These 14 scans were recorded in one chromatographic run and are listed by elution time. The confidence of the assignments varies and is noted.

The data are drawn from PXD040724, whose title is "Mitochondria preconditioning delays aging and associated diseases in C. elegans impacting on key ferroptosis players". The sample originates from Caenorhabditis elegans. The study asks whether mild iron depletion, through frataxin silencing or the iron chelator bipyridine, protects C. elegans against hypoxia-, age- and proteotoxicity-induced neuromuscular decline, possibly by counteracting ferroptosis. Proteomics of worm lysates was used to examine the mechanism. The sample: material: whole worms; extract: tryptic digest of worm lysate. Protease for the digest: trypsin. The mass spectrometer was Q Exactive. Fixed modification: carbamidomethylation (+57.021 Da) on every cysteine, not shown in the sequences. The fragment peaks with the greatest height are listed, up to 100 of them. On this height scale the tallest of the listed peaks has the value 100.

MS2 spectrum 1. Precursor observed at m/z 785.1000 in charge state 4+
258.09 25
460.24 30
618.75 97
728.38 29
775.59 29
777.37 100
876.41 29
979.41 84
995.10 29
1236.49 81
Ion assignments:
258.09  int(PC)
460.24  y4+
618.75  y11++
979.41  y9+
1236.49  y11+
Peptide candidates:
1) GVVTGGDYHGAGCKPYPIAPCTSGNCPESK picked at isotope +1	0.60
2) something else	0.40

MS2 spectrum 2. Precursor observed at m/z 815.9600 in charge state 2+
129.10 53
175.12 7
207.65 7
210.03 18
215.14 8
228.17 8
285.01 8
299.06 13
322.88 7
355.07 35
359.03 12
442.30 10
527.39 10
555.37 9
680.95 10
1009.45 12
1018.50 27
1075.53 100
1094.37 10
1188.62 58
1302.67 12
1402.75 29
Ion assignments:
175.12  y1+
215.14  int(TI)
228.17  b2+
442.30  b4+
1018.50  y10+
1075.53  y11+
1188.62  y12+
1402.75  y14+
Peptide candidates:
1) KVTIIGSGNWGSAIAR picked at isotope +1	0.90
PTMs: none
Calculated monoisotopic mass: 1628.8998 Da
Matched intensity: 53%
Protein's organism: Caenorhabditis elegans

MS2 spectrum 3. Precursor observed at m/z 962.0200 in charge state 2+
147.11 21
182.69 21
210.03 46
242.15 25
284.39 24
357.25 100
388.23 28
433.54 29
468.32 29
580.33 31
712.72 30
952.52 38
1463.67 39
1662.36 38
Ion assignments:
147.11  y1+
357.25  y3+
468.32  y4-NH3+
952.52  y8+
Peptide candidates:
1) LLAIEPMSDCHIGKPLK picked at isotope +1	0.50
2) something else	0.50

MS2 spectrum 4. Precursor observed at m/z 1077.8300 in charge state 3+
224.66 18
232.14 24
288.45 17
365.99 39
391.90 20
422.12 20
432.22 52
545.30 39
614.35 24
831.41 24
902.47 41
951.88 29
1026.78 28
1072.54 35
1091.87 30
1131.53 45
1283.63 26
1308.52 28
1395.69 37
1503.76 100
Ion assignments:
232.14  y2+
432.22  y4+
545.30  y5+
902.47  y9+
1131.53  y11+
1395.69  b12+
Peptide candidates:
1) LLTQHFDQNANIWMN[Deamidated]GSENDANTAIAEGR	0.50
2) LLTQHFDQNANIWMNGSENDANTAIAEGR picked at isotope +1	0.10
3) something else	0.40

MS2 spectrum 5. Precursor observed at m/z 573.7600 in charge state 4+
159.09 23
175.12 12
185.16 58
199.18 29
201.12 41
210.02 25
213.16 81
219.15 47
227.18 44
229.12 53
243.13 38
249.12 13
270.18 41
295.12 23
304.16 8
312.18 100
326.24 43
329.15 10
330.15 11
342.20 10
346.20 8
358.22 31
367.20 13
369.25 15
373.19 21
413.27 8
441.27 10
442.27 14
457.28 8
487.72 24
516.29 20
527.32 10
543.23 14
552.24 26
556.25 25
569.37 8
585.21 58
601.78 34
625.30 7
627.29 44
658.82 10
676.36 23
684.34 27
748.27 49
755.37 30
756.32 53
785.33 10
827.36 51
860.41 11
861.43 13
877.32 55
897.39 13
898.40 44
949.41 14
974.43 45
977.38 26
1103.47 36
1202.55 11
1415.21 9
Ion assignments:
175.12  y1+
312.18  y2+
342.20  int(EVL)
487.72  y8++
543.23  y9-H2O++
552.24  y9++
556.25  y4+
585.21  b5+
601.78  y10++
627.29  y5+
748.27  b6+
756.32  y6+
827.36  y7+
877.32  b7+
974.43  y8+
1103.47  y9+
1202.55  y10+
Peptide candidates:
1) THEGCYEVLVEFAEAEDHR picked at isotope +1	0.99
PTMs: only the fixed ones
Calculated monoisotopic mass: 2289.9961 Da
Matched intensity: 39%
Protein's organism: Caenorhabditis elegans

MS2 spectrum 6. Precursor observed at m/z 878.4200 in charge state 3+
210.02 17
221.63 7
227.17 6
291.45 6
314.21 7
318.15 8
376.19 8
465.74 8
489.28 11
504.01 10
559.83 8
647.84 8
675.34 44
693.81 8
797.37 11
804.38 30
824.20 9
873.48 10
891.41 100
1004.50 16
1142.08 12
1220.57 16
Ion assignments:
376.19  y3+
489.28  y4+
675.34  y6+
804.38  y7+
873.48  b8+
891.41  y8+
1004.50  y9+
1220.57  y11+
Peptide candidates:
1) KLFNADIACMTFSEISEGELNSR picked at isotope +1	0.90
PTMs: only the fixed ones
Calculated monoisotopic mass: 2631.2309 Da
Matched intensity: 65%
Protein's organism: Caenorhabditis elegans

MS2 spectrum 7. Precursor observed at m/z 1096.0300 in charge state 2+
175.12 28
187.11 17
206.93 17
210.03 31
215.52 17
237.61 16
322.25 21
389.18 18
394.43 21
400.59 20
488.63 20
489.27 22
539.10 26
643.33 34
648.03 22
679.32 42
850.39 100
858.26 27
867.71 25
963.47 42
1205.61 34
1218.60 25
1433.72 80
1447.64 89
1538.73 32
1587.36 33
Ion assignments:
175.12  y1+
187.11  b2+
679.32  y5+
850.39  y7+
963.47  y8+
1433.72  y12+
Peptide candidates:
1) SVMDN[Deamidated]PITQQLLGNPEFMR	0.60
2) SVMDNPITQQLLGNPEFMR picked at isotope +1	0.25
3) something else	0.15

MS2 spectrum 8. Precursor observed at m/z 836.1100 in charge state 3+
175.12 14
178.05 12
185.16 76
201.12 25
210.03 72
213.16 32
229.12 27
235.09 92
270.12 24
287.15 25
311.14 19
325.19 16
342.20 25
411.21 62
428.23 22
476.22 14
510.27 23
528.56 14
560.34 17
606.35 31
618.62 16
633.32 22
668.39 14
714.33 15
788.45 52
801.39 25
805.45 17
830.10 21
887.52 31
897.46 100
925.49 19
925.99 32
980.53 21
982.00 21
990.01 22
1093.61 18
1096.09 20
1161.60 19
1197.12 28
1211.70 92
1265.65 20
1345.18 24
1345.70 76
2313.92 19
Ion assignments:
287.15  a2+
325.19  int(PNI)
342.20  int(IVE)
411.21  b3-NH3+
428.23  b3+
510.27  b4-NH3+
560.34  y5+
606.35  y11++
788.45  y7+
801.39  b6-H2O+
830.10  prec-NH3+++
887.52  y8+
925.49  y16++
925.99  y16++ M+1
990.01  y17++
1096.09  y19++
1211.70  y11+
Peptide candidates:
1) QWIVEYFVNDPNIVLDVADKK picked at isotope +1	0.90
PTMs: none
Calculated monoisotopic mass: 2504.2951 Da
Matched intensity: 39%
Protein's organism: Caenorhabditis elegans

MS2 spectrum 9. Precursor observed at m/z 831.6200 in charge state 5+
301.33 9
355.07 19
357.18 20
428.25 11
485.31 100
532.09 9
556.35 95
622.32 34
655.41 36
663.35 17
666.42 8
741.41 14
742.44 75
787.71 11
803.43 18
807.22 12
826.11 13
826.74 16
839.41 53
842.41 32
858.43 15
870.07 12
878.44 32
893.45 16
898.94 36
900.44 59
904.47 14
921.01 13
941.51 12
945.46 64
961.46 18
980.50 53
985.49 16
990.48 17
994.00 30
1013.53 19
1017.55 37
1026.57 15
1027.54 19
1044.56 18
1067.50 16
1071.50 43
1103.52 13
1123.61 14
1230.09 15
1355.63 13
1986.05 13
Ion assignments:
357.18  b4+
485.31  y4+
556.35  y5+
655.41  y6+
742.44  y7+
1027.54  y10-NH3+
1044.56  y10+
Peptide candidates:
1) GAVEVAWFAHSPSDLETHSSLHVLFDYLSNTSVAPLQK picked at isotope +1	0.60
2) something else	0.40

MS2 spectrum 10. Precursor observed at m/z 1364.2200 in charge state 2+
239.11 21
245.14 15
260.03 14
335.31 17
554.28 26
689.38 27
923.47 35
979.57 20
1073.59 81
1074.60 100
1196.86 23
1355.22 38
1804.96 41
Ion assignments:
239.11  b2+
554.28  b5+
689.38  y7+
923.47  b9+
1355.22  prec-NH3++
Peptide candidates:
1) HTIMAGNVVTGEMVEELILSGADIVK picked at isotope +1	0.60
2) something else	0.40

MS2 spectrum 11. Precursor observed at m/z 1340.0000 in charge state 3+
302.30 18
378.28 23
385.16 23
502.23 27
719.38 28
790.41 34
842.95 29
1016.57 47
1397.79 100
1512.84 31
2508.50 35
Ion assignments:
790.41  y7+
1016.57  y9+
1397.79  y13+
1512.84  y14+
Peptide candidates:
1) FAEEYVQKSELFQTVDLYEGQDPNAVLICLASLAR picked at isotope +1	0.45
2) FAEEYVQKSELFQ[Deamidated]TVDLYEGQDPNAVLICLASLAR	0.05
3) FAEEYVQ[Deamidated]KSELFQTVDLYEGQDPNAVLICLASLAR	0.05
4) something else	0.45

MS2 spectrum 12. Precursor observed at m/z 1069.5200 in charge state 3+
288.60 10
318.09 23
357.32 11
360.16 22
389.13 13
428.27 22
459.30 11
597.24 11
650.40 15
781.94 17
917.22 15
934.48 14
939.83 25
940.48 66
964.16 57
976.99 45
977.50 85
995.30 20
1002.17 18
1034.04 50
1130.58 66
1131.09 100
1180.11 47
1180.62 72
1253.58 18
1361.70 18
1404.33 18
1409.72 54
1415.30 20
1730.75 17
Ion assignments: no ion series assigned
Peptide candidates: no peptide assigned

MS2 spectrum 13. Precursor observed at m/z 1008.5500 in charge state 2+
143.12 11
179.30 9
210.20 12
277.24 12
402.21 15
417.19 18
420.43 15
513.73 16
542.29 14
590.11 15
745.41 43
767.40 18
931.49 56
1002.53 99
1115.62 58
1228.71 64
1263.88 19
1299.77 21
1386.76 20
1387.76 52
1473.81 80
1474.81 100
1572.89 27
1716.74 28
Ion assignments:
143.12  a2+
542.29  b6+
745.41  y6+
931.49  y8+
1002.53  y9+
1115.62  y10+
1228.71  y11+
1299.77  y12+
1386.76  y13+
1387.76  y13+ M+1
1473.81  y14+
1474.81  y14+ M+1
1572.89  y15+
Peptide candidates:
1) AVASNVSSALIASVWAALER picked at isotope +1	0.90
PTMs: none
Calculated monoisotopic mass: 2014.0847 Da
Matched intensity: 78%
Protein's organism: Caenorhabditis elegans

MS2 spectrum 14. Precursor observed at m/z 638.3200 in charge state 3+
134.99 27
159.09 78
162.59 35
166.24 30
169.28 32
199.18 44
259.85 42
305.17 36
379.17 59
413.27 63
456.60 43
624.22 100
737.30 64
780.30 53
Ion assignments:
159.09  immonium W
199.18  a2+
624.22  y4+
737.30  y5+
Peptide candidates:
1) LLWPYLLEFICCER picked at isotope +1	0.60
2) something else	0.40